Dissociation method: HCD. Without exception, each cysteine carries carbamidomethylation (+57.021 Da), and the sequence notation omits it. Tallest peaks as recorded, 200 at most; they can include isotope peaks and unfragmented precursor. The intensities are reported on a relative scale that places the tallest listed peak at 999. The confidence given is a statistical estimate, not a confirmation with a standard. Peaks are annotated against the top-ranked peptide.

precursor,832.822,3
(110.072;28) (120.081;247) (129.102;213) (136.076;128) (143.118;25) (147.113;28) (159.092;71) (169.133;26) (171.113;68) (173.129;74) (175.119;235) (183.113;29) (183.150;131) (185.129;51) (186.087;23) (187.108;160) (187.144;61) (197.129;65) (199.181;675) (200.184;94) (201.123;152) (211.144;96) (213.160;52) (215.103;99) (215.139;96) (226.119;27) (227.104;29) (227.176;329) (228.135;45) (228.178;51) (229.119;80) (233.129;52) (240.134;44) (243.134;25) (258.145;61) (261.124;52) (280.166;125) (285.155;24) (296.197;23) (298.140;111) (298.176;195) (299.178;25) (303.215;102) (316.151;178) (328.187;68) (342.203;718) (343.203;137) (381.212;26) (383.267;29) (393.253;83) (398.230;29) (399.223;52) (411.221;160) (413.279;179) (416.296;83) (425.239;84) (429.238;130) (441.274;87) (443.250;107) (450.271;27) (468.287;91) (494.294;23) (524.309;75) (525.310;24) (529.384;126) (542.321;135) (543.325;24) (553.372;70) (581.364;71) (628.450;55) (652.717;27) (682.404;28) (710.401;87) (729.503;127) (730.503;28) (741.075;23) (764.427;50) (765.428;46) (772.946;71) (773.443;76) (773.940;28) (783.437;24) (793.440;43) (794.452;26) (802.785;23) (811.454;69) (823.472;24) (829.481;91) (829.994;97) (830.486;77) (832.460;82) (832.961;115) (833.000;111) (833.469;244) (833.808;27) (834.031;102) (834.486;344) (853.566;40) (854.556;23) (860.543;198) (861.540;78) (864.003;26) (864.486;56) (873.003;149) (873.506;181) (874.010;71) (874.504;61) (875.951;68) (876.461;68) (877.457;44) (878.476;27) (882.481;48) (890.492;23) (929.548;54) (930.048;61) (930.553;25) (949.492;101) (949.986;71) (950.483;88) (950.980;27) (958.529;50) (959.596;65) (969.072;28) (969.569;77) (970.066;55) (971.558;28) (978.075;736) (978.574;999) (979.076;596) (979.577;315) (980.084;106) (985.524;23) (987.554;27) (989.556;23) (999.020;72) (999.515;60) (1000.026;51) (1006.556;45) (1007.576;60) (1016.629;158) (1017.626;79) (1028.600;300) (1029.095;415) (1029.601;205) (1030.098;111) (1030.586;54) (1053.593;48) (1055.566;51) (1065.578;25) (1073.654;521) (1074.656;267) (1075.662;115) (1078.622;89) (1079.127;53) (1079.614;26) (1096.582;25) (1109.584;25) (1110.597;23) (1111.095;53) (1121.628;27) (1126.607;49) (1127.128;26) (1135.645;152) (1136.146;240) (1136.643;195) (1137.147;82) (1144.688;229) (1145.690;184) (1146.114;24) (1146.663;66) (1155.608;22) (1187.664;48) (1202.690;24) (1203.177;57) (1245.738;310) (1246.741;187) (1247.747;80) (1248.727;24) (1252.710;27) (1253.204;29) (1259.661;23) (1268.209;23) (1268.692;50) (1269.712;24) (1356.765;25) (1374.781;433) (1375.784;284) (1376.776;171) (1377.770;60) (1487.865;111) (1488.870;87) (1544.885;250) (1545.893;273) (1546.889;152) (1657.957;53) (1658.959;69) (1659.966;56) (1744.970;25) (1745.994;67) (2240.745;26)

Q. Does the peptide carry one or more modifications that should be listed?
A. No.

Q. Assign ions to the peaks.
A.
| m/z | ion |
|---|---|
| 143.118 | internal-LG-CO |
| 171.113 | internal-LG |
| 173.129 | internal-VT-CO |
| 175.119 | y1 |
| 183.113 | internal-VT-H2O |
| 183.150 | internal-PL-CO |
| 186.087 | internal-AGG |
| 187.108 | internal-DV-CO |
| 199.181 | a2 |
| 200.184 | a2 M+1 |
| 201.123 | internal-VT |
| 211.144 | internal-PL |
| 213.160 | internal-VL |
| 215.103 | internal-DV |
| 215.139 | internal-IE-CO |
| 227.176 | b2 |
| 228.178 | b2 M+1 |
| 229.119 | internal-LD |
| 240.134 | internal-SLG-H2O |
| 243.134 | internal-IE |
| 258.145 | internal-SLG |
| 280.166 | internal-VTP-H2O |
| 285.155 | internal-AGGV |
| 298.140 | internal-DVT-H2O |
| 298.176 | internal-VTP |
| 299.178 | internal-VTP M+1 |
| 303.215 | y2 |
| 316.151 | internal-DVT |
| 328.187 | internal-LDV |
| 342.203 | b3 |
| 343.203 | b3 M+1 |
| 399.223 | internal-TPLS |
| 413.279 | a4 |
| 416.296 | y3 |
| 429.238 | internal-LDVT |
| 441.274 | b4 |
| 524.309 | b5-H2O |
| 525.310 | b5-H2O M+1 |
| 529.384 | y4 |
| 542.321 | b5 |
| 543.325 | b5 M+1 |
| 581.364 | internal-PLSLGI |
| 628.450 | y5 |
| 729.503 | y6 |
| 730.503 | y6 M+1 |
| 764.427 | y15-NH3++ |
| 772.946 | y15++ |
| 773.443 | y15++ M+1 |
| 773.940 | y15++ M+2 |
| 829.481 | y16++ |
| 860.543 | y7 |
| 861.540 | y7 M+1 |
| 864.003 | y17-H2O++ |
| 864.486 | y17-NH3++ |
| 873.003 | y17++ |
| 873.506 | y17++ M+1 |
| 874.010 | y17++ M+2 |
| 874.504 | y17++ M+3 |
| 929.548 | y18++ |
| 930.048 | y18++ M+1 |
| 930.553 | y18++ M+2 |
| 969.072 | y19-H2O++ |
| 969.569 | y19-NH3++ |
| 970.066 | y19-NH3++ M+1 |
| 978.075 | y19++ |
| 978.574 | y19++ M+1 |
| 979.076 | y19++ M+2 |
| 979.577 | y19++ M+3 |
| 1016.629 | y9 |
| 1017.626 | y9 M+1 |
| 1028.600 | y20++ |
| 1029.095 | y20++ M+1 |
| 1029.601 | y20++ M+2 |
| 1030.098 | y20++ M+3 |
| 1073.654 | y10 |
| 1074.656 | y10 M+1 |
| 1075.662 | y10 M+2 |
| 1127.128 | y22-NH3++ |
| 1135.645 | y22++ |
| 1136.146 | y22++ M+1 |
| 1136.643 | y22++ M+2 |
| 1137.147 | y22++ M+3 |
| 1144.688 | y11 |
| 1145.690 | y11 M+1 |
| 1245.738 | y12 |
| 1246.741 | y12 M+1 |
| 1247.747 | y12 M+2 |
| 1248.727 | precursor++ |
| 1356.765 | y13-H2O |
| 1374.781 | y13 |
| 1375.784 | y13 M+1 |
| 1376.776 | y13 M+2 |
| 1377.770 | y13 M+3 |
| 1487.865 | y14 |
| 1488.870 | y14 M+1 |
| 1544.885 | y15 |
| 1545.893 | y15 M+1 |
| 1546.889 | y15 M+2 |
| 1657.957 | y16 |
| 1658.959 | y16 M+1 |
| 1659.966 | y16 M+2 |

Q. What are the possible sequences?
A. LLDVTPLSLGIETAGGVMTVLIKR (prob. 99%)

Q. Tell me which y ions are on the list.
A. y1, y2, y3, y4, y5, y6, y7, y9, y10, y11, y12, y13, y14, y15, y16, y17, y18, y19, y20 and y22.